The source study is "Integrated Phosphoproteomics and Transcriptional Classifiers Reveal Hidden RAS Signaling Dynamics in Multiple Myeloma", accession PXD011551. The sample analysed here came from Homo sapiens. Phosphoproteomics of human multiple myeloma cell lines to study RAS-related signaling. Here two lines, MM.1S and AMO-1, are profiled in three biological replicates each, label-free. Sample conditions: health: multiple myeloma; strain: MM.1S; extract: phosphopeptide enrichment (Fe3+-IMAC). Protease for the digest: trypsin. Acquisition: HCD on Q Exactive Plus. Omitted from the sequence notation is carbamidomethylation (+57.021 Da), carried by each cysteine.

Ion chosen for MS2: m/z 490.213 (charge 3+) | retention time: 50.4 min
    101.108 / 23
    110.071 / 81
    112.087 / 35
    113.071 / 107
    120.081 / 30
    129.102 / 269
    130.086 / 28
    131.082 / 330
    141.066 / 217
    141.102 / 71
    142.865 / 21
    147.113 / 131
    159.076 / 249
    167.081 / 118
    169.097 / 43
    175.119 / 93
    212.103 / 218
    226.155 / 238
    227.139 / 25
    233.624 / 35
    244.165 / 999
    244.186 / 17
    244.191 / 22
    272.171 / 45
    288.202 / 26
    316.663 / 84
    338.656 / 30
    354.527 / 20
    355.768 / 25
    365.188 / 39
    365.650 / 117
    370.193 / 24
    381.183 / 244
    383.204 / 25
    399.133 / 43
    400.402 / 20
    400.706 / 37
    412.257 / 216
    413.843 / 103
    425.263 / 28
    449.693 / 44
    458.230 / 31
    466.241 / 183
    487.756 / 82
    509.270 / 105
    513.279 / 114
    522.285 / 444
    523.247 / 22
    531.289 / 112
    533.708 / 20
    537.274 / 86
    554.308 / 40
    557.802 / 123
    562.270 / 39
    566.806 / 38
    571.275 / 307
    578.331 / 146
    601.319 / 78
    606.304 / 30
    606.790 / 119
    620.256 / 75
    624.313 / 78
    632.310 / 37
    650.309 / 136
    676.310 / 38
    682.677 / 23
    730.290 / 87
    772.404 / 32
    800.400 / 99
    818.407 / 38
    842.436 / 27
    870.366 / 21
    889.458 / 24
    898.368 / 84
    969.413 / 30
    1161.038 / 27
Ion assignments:
147.113,y1 +K
244.165,y2 +P
412.257,y4 +PA
676.310,y6 +PS[Phospho]
338.656,y6^2+
620.256,y10^2+
413.843,y10^3+
159.076,b2 +AS
129.102,y1-18
130.086,y1-17
226.155,y2-18
227.139,y2-17
578.331,y6-98
458.230,y8-98^2+
571.275,y10-98^2+
606.790,y11-98^2+
650.309,y12-98^2+
141.066,b2-18
212.103,b3-18
131.082,a2
141.102,int. AP-28
169.097,int. AP
383.204,int. PER
101.108,K immonium
112.087,R-17 immonium
Peptide call: ASAPERT[Phospho]PS[Phospho]PAPK (0.98)
Modifications: phosphorylation on T7 and phosphorylation on S9
Formula: C56H95N17O25P2
Theoretical neutral mass: 1467.6160 Da
Explained intensity: 54%
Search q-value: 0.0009
Observed mass: 1467.617 Da
Order not shown by the fragments: A1-S2, P4-T7, P8-S9, P10-A11